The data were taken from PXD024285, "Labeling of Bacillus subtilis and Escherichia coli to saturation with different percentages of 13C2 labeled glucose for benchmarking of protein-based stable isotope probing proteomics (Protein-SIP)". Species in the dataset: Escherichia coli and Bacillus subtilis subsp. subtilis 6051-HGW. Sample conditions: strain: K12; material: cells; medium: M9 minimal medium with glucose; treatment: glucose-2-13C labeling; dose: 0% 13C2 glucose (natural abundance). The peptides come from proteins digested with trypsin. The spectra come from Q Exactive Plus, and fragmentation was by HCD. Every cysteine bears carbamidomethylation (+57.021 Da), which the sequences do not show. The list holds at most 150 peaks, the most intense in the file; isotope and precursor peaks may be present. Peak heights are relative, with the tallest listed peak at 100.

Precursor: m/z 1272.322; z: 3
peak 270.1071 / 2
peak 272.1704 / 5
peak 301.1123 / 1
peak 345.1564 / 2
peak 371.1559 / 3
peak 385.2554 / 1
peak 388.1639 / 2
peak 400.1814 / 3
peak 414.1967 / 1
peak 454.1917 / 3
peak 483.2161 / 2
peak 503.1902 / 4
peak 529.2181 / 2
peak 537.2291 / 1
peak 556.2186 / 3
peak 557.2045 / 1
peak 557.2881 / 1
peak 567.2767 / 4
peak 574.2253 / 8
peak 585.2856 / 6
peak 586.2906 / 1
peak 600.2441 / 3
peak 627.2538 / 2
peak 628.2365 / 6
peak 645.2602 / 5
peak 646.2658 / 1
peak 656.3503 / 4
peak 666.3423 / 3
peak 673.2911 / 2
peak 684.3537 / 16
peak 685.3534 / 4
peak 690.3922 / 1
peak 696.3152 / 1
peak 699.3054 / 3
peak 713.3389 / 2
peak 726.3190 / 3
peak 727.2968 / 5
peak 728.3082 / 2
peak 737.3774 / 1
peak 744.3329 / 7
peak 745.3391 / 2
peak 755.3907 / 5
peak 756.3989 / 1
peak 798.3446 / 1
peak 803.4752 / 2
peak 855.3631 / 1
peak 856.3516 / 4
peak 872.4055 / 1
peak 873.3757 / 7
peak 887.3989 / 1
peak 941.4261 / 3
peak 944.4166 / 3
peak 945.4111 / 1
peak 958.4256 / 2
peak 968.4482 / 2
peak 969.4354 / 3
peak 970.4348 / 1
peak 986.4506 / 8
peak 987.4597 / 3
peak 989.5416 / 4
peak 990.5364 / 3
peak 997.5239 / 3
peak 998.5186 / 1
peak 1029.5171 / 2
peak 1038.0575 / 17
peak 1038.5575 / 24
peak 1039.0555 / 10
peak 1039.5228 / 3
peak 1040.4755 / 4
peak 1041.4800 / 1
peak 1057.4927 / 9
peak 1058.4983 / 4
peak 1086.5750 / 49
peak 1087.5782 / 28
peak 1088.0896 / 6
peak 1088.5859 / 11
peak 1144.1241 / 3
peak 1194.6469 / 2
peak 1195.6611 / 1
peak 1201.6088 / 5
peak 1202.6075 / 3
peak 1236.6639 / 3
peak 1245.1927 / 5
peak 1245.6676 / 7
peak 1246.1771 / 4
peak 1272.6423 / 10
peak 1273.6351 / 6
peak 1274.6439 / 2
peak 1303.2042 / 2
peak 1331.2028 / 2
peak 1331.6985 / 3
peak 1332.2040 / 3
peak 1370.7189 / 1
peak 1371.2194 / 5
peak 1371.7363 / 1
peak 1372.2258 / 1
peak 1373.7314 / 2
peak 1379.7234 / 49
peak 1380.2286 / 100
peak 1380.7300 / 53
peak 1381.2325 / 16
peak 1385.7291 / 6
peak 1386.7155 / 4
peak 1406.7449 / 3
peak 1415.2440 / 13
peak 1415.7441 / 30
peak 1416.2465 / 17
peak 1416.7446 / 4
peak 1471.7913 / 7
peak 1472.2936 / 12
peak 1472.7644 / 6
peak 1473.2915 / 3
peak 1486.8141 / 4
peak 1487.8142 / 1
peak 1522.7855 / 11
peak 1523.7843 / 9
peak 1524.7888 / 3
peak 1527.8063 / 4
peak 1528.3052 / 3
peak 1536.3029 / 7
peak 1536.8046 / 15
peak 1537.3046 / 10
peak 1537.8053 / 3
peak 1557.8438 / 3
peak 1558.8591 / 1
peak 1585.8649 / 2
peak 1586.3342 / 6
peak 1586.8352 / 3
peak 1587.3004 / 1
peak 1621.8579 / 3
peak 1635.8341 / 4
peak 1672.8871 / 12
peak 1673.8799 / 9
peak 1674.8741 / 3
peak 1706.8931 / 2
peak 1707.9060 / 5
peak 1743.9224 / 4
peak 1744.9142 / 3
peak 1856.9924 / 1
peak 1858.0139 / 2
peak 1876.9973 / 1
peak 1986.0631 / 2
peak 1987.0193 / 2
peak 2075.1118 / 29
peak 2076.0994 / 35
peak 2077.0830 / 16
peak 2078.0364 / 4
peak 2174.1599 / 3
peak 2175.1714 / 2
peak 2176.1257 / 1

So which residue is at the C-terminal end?
Residue: arginine (R).

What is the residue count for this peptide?
Residue count: 37.

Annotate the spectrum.
y2 +PR 272.1704
y3 +L 385.2554
y9 989.5416
y10 +P 1086.5750
y11 +D 1201.6088
y13 +IA 1385.7291
y14 +H 1522.7855
y15 +I 1635.8341
y16 +A 1706.8931
y18 +GL 1876.9973
y20 +PT 2075.1118
y20++ 1038.0575
y21 +V 2174.1599
y22++ +L 1144.1241
y23++ +T 1194.6469
y24++ +T 1245.1927
y26++ +GD 1331.2028
y27++ +P 1379.7234
y28++ +A 1415.2440
y29++ +L 1471.7913
y30++ +E 1536.3029
y31++ +V 1585.8649
b3 +ACL 345.1564
b5 +ND 574.2253
b6 +A 645.2602
b7 +V 744.3329
b8 +E 873.3757
b9 +L 986.4506
b10 +A 1057.4927
y13-H2O++ 684.3537
y24-NH3++ 1236.6639
y27-H2O++ 1370.7189
y27-NH3++ 1371.2194
y28-NH3++ 1406.7449
y30-NH3++ 1527.8063
b5-H2O 556.2186
b5-NH3 557.2045
b6-H2O 627.2538
b6-NH3 628.2365
b7-H2O 726.3190
b7-NH3 727.2968
b8-H2O 855.3631
b8-NH3 856.3516
b9-H2O 968.4482
b9-NH3 969.4354
b10-NH3 1040.4755
internal PGD 270.1071
internal NDA 301.1123
internal PGDT 371.1559
internal CLN 388.1639
internal NDAV 400.1814
internal LNDA 414.1967
internal CLND 503.1902
internal PGDTTL 585.2856
internal PGDTTL isotope 586.2906
b6 isotope 646.2658
b7 isotope 745.3391
b9-NH3 isotope 970.4348
b9 isotope 987.4597
y9 isotope 990.5364
y20++ isotope 1038.5575
y20++ 2nd isotope 1039.0555
b10-NH3 isotope 1041.4800
b10 isotope 1058.4983
y10 isotope 1087.5782
y10 2nd isotope 1088.5859
y11 isotope 1202.6075
y26++ isotope 1331.6985
y26++ 2nd isotope 1332.2040
y27++ isotope 1380.2286
y27++ 2nd isotope 1380.7300
y27++ 3rd isotope 1381.2325
y28++ isotope 1415.7441
y28++ 2nd isotope 1416.2465
y28++ 3rd isotope 1416.7446
y29++ isotope 1472.2936
y14 isotope 1523.7843
y14 2nd isotope 1524.7888
y30-NH3++ isotope 1528.3052
y30++ isotope 1536.8046
y30++ 2nd isotope 1537.3046
y30++ 3rd isotope 1537.8053
y16 isotope 1707.9060
y20 isotope 2076.0994
y21 isotope 2175.1714

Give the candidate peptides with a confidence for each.
ACLNDAVELAPGDTTLVPTGLAIHIADPSLAAMMLPR, probability 0.99

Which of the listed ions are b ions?
b3, b5, b6, b7, b8, b9 and b10.

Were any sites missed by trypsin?
There are none.

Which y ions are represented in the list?
y2, y3, y9, y10, y11, y13, y14, y15, y16, y18, y20, y21, y22, y23, y24, y26, y27, y28, y29, y30 and y31.

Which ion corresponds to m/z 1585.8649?
The signal at m/z 1585.8649 is annotated y31++: the last 31 residues (VELAPGDTTLVPTGLAIHIADPSLAAMMLPR), charge 2+.